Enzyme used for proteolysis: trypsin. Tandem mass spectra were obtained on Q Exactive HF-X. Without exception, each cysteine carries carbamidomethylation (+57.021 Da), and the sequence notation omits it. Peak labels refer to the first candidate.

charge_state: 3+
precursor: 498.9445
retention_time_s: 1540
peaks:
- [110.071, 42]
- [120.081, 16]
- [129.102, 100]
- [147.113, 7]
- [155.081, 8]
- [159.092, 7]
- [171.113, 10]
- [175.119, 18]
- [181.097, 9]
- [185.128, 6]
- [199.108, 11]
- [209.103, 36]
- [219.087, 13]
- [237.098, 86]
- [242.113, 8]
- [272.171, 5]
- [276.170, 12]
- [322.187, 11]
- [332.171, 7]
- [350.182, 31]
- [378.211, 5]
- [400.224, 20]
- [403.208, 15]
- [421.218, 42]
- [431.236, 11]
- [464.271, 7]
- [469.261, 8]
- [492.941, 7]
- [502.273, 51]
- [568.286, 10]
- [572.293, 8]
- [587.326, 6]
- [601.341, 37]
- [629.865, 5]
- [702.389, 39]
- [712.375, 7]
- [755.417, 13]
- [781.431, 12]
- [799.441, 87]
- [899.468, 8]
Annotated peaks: 110.071: imm. H; 120.081: imm. F; 171.113: internal-VA; 175.119: y1; 181.097: internal-PT-H2O; 185.128: internal-IA; 199.108: internal-PT; 209.103: a2; 219.087: b2-H2O; 237.098: b2; 276.170: internal-FK; 322.187: a3; 332.171: b3-H2O; 350.182: b3; 400.224: y7 2+; 403.208: b4-H2O; 421.218: b4; 431.236: y3; 464.271: y8 2+; 492.941: precursor-H2O 3+; 502.273: y4; 568.286: b5; 601.341: y5; 629.865: y11 2+; 702.389: y6; 781.431: y7-H2O; 799.441: y7
ID: (+27.99)-AHIAFKPTVAQQR
Conf.: 0.90
Molecular formula: C67H107N21O18
Calculated mass: 1493.8103 Da
Explained intensity: 77%
Neutral mass: 1493.812 Da
Order not fixed by the main ion series: A1-H2